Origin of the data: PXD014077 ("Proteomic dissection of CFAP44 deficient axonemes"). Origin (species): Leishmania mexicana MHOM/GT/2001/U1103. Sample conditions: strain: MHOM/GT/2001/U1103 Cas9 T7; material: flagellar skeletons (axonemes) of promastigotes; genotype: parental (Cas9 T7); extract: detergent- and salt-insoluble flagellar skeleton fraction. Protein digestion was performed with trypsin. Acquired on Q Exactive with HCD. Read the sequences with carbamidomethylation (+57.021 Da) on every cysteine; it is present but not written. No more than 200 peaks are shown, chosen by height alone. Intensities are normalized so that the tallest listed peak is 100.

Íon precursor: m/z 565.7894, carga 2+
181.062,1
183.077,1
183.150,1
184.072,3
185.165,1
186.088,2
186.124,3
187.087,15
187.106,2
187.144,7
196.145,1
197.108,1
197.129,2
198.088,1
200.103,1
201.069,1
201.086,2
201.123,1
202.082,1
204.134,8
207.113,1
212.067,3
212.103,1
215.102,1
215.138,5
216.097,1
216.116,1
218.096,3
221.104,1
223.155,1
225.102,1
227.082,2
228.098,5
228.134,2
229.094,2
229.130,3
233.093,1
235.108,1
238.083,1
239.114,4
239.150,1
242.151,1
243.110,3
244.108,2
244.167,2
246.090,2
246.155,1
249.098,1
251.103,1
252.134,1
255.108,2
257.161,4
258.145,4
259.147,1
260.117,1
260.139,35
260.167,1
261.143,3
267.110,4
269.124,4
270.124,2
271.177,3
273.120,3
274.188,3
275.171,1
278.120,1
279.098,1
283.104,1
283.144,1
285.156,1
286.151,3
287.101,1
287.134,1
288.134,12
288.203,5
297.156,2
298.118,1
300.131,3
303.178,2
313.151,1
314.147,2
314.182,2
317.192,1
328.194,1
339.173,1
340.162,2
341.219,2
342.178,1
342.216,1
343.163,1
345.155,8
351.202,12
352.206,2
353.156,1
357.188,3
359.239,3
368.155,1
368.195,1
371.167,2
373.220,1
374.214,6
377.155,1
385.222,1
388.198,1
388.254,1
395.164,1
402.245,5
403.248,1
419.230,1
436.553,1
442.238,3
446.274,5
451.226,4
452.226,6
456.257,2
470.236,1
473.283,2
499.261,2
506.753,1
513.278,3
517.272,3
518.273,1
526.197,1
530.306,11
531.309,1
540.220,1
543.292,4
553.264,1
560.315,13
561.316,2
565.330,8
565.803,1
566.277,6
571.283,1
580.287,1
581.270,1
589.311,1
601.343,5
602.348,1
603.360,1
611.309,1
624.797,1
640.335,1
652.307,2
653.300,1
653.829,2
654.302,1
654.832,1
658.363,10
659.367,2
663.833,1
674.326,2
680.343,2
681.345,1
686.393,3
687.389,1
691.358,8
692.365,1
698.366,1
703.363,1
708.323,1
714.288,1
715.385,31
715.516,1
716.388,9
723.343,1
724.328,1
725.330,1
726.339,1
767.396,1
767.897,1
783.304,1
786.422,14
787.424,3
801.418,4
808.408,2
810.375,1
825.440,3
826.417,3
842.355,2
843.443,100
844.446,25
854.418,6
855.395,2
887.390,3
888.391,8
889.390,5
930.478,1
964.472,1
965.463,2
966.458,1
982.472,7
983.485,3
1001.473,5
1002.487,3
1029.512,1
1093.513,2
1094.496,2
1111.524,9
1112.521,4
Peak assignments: y2 = 246.155, y3 = 317.192, y4 = 374.214, y5 = 473.283, y6 = 530.306, y7 = 601.343, y8 = 658.363, y9 = 715.385, y10 = 786.422, y11 = 843.443, b2 = 288.134, b3 = 345.155, y2-NH3 = 229.130, y4-NH3 = 357.188, y5-NH3 = 456.257, y6-NH3 = 513.278, y11-NH3 = 826.417, y12-NH3++ = 506.753, b2-H2O = 270.124, a2 = 260.139, int. GAG = 186.088, int. GAA = 200.103, int. AGV = 228.134, int. GAGG = 243.110, int. WG = 244.108, int. GAGV = 285.156, a2 13C = 261.143, y6 13C = 531.309, y7 13C = 602.348, y8 13C = 659.367, y9 13C = 716.388, y10 13C = 787.424, y11 13C = 844.446
Suggested sequence: TWGAGGAGVGAAR (almost certain)
Molecular formula: C48H75N17O15 | Calculated mass: 1129.5629 Da | Share of listed intensity explained: 45% | Source protein: Cilia- and flagella-associated protein 58 central coiled coil domain-containing protein (LMXM_03_0320, E9AJR6) | Organism: Leishmania mexicana
Apparently also in the isolation window: NMTTHEQYMNSAIR (3+, m/z 565.93): b2 = 246.090, y2 = 288.203, y3 = 359.239, y4 = 446.274, y5 = 560.315, y6 = 691.358, b6 = 714.288, y7 = 854.418, y8 = 982.472, y9 = 1111.524